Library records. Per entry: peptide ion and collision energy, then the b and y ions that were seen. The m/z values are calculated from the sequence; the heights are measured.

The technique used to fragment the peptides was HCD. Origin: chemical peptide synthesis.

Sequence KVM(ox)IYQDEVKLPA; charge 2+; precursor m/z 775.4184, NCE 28
187.1077 ... 100% "y2";
228.1707 ... 9% "b2";
300.1918 ... 22% "y3";
375.2061 ... 4% "b3";
428.2867 ... 5% "y4";
488.2901 ... 6% "b4";
512.2444 ... 3% "b8^2";
527.3552 ... 2% "y5";
561.7786 ... 1% "b9^2";
625.8261 ... 6% "b10^2";
651.3535 ... 5% "b5";
682.3682 ... 99% "b11^2";
730.8945 ... 6% "b12^2";
779.4120 ... 4% "b6";
894.4390 ... 8% "b7";
1023.4816 ... 17% "b8";
1062.5466 ... 1% "y9";
1122.5499 ... 43% "b9";
1250.6449 ... 11% "b10";
1363.7290 ... 11% "b11"

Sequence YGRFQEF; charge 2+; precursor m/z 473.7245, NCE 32
166.0863 ... 100% "y1";
221.0921 ... 3% "b2";
295.1288 ... 2% "y2";
326.6637 ... 7% "b5^2";
377.1932 ... 30% "b3";
391.1850 ... 6% "b6^2";
524.2616 ... 17% "b4";
652.3202 ... 71% "b5";
726.3569 ... 6% "y5";
781.3628 ... 60% "b6";
783.3784 ... 48% "y6"

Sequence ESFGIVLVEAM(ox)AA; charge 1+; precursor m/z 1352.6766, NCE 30
308.1275 ... 28% "y3";
421.1718 ... 27% "b4";
534.2559 ... 57% "b5";
633.3243 ... 100% "b6";
746.4083 ... 72% "b7";
845.4767 ... 20% "b8";
974.5193 ... 26% "b9";
1045.5564 ... 19% "b10"

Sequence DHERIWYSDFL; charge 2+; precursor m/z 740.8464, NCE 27
132.1019 ... 5% "y1";
253.0931 ... 12% "b2";
279.1703 ... 24% "y2";
419.2037 ... 5% "b6^2";
500.7354 ... 12% "b7^2";
538.2368 ... 7% "b4";
544.2514 ... 12% "b8^2";
601.7649 ... 100% "b9^2";
644.2926 ... 7% "y5";
651.3209 ... 8% "b5";
675.2991 ... 19% "b10^2";
837.4002 ... 23% "b6";
1000.4636 ... 15% "b7";
1087.4956 ... 6% "b8";
1202.5225 ... 40% "b9";
1228.5997 ... 5% "y9";
1349.5909 ... 5% "b10"

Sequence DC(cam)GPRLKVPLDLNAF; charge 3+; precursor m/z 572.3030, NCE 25
166.0863 ... 100% "y1";
237.1234 ... 26% "y2";
276.0649 ... 8% "b2";
351.1663 ... 2% "y3";
414.2133 ... 1% "b7^2";
463.7475 ... 7% "b8^2";
464.2504 ... 5% "y4";
512.2739 ... 1% "b9^2";
568.8159 ... 8% "b10^2";
626.3293 ... 28% "b11^2";
682.8714 ... 34% "b12^2";
699.3243 ... 3% "b6";
720.4221 ... 4% "y13^2";
739.8928 ... 68% "b13^2";
775.4114 ... 85% "b14^2";
827.4193 ... 1% "b7";
926.4877 ... 5% "b8"

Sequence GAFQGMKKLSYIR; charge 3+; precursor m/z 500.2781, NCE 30
129.0659 ... 21% "b2";
175.1190 ... 13% "y1";
276.1343 ... 38% "b3";
288.2030 ... 5% "y2";
326.1949 ... 3% "y5^2";
390.2423 ... 8% "y6^2";
404.1928 ... 3% "b4";
424.7260 ... 1% "b8^2";
451.2664 ... 14% "y3";
454.2898 ... 15% "y7^2";
481.2680 ... 26% "b9^2";
519.8101 ... 7% "y8^2";
538.2984 ... 56% "y4";
548.3208 ... 100% "y9^2";
592.2548 ... 1% "b6";
612.3501 ... 46% "y10^2";
651.3824 ... 31% "y5";
685.8843 ... 80% "y11^2";
721.4028 ... 2% "y12^2";
779.4774 ... 16% "y6";
848.4447 ... 3% "b8";
907.5724 ... 5% "y7";
1095.6343 ... 4% "y9"

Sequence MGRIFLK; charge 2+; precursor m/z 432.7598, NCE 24
147.1128 ... 87% "y1";
260.1969 ... 18% "y2";
303.1650 ... 9% "b5^2";
345.1703 ... 7% "b3";
359.7071 ... 4% "b6^2";
367.2396 ... 4% "y6^2";
407.2653 ... 5% "y3";
458.2544 ... 7% "b4";
520.3494 ... 2% "y4";
605.3228 ... 49% "b5";
718.4069 ... 100% "b6";
733.4719 ... 13% "y6"

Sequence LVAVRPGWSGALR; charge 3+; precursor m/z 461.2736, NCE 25
213.1598 ... 7% "b2";
500.2778 ... 1% "y9^2";
549.8120 ... 6% "y10^2";
585.3306 ... 100% "y11^2";
634.8647 ... 17% "y12^2";
843.4471 ... 2% "y8"

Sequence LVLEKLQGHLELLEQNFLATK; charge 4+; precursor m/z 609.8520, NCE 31
147.1128 ... 17% "y1";
213.1598 ... 60% "b2";
248.1605 ... 37% "y2";
290.1787 ... 3% "y5^2";
319.1976 ... 57% "y3";
326.2438 ... 10% "b3";
411.2294 ... 2% "y7^2";
420.9152 ... 6% "b11^3";
432.2816 ... 61% "y4";
455.2864 ... 6% "b4";
458.6099 ... 3% "b12^3";
496.3046 ... 4% "b13^3";
509.8058 ... 12% "b9^2";
566.3478 ... 12% "b10^2";
579.3501 ... 49% "y5";
630.8691 ... 92% "b11^2";
687.4112 ... 100% "b12^2";
693.3930 ... 67% "y6";
696.4655 ... 4% "b6";
742.0827 ... 4% "y19^3";
743.9532 ... 36% "b13^2";
764.0984 ... 2% "b20^3";
806.9383 ... 2% "y14^2";
808.4745 ... 33% "b14^2";
821.4516 ... 28% "y7";
824.5240 ... 6% "b7";
872.5038 ... 13% "b15^2";
927.5096 ... 3% "y16^2";
929.5253 ... 12% "b16^2";
950.4942 ... 14% "y8";
991.5571 ... 2% "y17^2";
1003.0595 ... 2% "b17^2";
1018.6044 ... 6% "b9";
1063.5782 ... 4% "y9";
1131.6885 ... 2% "b10";
1260.7311 ... 4% "b11";
1373.8151 ... 4% "b12";
1486.8992 ... 2% "b13"

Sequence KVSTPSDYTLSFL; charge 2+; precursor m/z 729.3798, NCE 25
132.1019 ... 9% "y1";
228.1707 ... 3% "b2";
279.1703 ... 100% "y2";
315.2027 ... 5% "b3";
366.2024 ... 29% "y3";
416.2504 ... 34% "b4";
439.7163 ... 2% "b8^2";
479.2864 ... 8% "y4";
490.2402 ... 13% "b9^2";
546.7822 ... 9% "b10^2";
580.3341 ... 6% "y5";
590.2982 ... 27% "b11^2";
600.3351 ... 3% "b6";
663.8325 ... 12% "b12^2";
715.3621 ... 9% "b7";
743.3974 ... 1% "y6";
878.4254 ... 17% "b8";
979.4731 ... 26% "b9";
1042.5092 ... 16% "y9";
1092.5571 ... 59% "b10";
1143.5569 ... 5% "y10";
1179.5892 ... 68% "b11";
1326.6576 ... 8% "b12"